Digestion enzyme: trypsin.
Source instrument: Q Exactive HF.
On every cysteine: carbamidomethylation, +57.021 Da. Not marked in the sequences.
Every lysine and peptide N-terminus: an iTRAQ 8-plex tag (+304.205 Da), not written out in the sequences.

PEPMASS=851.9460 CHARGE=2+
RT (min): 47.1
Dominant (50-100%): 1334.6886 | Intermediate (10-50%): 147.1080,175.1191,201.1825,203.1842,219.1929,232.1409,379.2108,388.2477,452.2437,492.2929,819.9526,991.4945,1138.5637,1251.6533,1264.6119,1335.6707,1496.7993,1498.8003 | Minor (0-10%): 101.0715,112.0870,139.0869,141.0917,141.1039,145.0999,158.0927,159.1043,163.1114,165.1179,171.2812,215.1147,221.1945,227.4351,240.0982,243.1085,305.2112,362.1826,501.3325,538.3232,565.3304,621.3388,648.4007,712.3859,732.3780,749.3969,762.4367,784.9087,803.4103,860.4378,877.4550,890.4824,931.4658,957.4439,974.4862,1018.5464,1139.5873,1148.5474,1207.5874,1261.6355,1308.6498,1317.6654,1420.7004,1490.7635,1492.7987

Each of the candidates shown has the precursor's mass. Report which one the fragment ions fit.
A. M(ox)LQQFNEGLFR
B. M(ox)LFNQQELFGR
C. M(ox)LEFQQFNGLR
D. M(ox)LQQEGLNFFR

Choose B, M(ox)LFNQQELFGR. Count of matched b and y ions: 7 for A, 12 for B, 5 for C and 5 for D.

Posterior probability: 0.99
Explained peaks: 101.07 = immonium Q, 112.09 = immonium R-NH3, 158.09 = y1-NH3, 175.12 = y1, 215.11 = y2-NH3, 232.14 = y2, 305.21 = tag ion, 362.18 = y3-NH3, 379.21 = y3, 452.24 = b1, 492.29 = y4, 501.33 = b2-CH4SO, 565.33 = b2, 621.34 = y5, 648.40 = b3-CH4SO, 732.38 = y6-NH3, 749.40 = y6, 819.95 = precursor-CH4SO(2+), 860.44 = y7-NH3, 877.46 = y7, 991.49 = y8, 1138.56 = y9, 1251.65 = y10